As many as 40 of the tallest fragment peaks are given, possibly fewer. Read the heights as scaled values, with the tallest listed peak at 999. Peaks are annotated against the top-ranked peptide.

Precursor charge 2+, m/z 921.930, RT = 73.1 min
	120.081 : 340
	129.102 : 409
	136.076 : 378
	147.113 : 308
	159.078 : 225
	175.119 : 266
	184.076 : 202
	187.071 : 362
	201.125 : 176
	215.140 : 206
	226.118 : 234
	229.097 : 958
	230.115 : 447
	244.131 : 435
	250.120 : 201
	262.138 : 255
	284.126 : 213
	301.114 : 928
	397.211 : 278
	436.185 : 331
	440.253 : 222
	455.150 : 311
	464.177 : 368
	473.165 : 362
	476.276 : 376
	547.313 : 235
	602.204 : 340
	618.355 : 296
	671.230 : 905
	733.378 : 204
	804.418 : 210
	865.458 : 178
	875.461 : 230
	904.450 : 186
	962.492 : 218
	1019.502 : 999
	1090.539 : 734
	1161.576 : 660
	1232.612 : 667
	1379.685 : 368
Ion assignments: 147.113 -> y(1), 262.138 -> y(2), 476.276 -> y(4), 547.313 -> y(5), 618.355 -> y(6), 733.378 -> y(7), 804.418 -> y(8), 875.461 -> y(9), 962.492 -> y(10), 1019.502 -> y(11), 1090.539 -> y(12), 1161.576 -> y(13), 1232.612 -> y(14), 1379.685 -> y(15), 187.071 -> b(2), 301.114 -> b(3), 464.177 -> b(4), 129.102 -> y(1)-H2O, 244.131 -> y(2)-H2O, 159.078 -> a(2), 436.185 -> a(4), 215.140 -> int TI, 230.115 -> int SAA, 120.081 -> imm(F), 136.076 -> imm(Y)
Proposed sequence: DANYFAAAGSAADAATIDK - 99%
Formula: C79H119N21O30 | Matched intensity: 67% | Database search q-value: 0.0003 | Protein: Zuotin (zuo1, A0ABP0DKD6)

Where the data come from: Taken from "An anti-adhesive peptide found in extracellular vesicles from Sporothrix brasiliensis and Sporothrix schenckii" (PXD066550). Sampled organism(s): Sporothrix sp. Digested with trypsin. Instrument: Orbitrap Exploris 480 (fragmentation by HCD).